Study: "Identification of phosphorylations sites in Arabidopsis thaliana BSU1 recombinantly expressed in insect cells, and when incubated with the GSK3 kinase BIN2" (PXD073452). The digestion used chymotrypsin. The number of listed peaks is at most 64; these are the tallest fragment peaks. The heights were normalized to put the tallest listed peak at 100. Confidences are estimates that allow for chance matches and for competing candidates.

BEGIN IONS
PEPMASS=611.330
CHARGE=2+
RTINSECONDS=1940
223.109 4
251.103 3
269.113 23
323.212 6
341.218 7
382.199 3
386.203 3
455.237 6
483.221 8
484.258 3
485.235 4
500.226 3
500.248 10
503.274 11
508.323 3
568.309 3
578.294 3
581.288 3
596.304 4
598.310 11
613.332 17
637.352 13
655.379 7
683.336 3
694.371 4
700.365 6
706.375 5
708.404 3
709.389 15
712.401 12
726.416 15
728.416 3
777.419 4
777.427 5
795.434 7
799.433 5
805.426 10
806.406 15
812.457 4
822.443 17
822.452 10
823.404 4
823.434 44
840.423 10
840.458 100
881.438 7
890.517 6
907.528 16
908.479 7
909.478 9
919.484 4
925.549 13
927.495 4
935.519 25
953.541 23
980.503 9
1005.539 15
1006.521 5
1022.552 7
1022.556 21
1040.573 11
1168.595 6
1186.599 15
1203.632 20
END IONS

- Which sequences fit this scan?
  QLVKGEANISY
Estimated probability: 99%

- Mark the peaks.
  {"y2-H2O": 251.10, "y2": 269.11, "b3-H2O": 323.21, "b3": 341.22, "y3": 382.20, "int KGEA": 386.20, "b5-H2O": 508.32, "b6": 655.38, "b7-H2O": 708.40, "b7-NH3": 709.39, "b7": 726.42, "b8-H2O": 822.44, "b8-NH3": 823.43, "b8": 840.46, "y8": 881.44, "a9": 925.55, "b9": 953.54, "y9": 980.50, "b10-H2O": 1022.56, "b10": 1040.57}

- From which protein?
  Shaggy-related protein kinase eta (ASK7, Q39011), residues 190 to 200 (not unique: other genes encoding it, 3).

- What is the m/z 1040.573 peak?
  The identity of the m/z 1040.573 peak is b10: the first 10 residues (QLVKGEANIS), charge 1+.

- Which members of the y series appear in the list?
  y2, y3, y8 and y9.